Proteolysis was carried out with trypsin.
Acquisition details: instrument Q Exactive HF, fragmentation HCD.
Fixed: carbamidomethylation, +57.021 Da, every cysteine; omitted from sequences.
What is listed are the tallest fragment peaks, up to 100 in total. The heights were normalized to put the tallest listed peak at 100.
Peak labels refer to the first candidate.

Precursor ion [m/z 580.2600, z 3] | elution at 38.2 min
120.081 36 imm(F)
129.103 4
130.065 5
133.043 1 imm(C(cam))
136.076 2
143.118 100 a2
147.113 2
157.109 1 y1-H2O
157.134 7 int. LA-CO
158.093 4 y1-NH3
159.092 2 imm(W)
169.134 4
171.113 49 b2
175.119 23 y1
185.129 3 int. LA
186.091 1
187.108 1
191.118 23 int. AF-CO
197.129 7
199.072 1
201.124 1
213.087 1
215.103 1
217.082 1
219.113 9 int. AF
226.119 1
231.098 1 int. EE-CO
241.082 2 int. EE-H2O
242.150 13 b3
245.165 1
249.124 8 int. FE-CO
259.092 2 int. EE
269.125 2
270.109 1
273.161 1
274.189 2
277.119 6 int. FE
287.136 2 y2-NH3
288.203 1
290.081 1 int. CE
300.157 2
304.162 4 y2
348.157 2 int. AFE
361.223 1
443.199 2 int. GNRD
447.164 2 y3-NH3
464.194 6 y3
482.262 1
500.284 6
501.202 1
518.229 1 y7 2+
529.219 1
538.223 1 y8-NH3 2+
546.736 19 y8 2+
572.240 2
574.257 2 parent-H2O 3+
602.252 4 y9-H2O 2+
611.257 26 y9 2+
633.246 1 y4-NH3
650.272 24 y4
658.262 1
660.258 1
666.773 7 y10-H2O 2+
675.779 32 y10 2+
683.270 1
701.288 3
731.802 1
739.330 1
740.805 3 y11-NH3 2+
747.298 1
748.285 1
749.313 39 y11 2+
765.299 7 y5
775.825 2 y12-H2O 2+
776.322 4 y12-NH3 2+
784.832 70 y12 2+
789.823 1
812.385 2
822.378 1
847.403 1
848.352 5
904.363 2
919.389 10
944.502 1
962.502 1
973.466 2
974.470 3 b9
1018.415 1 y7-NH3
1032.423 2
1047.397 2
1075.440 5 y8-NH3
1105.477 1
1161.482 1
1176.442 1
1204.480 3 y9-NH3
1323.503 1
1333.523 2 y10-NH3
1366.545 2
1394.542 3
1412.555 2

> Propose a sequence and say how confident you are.
#1 GLAFEEGNRDWCER, probability 99%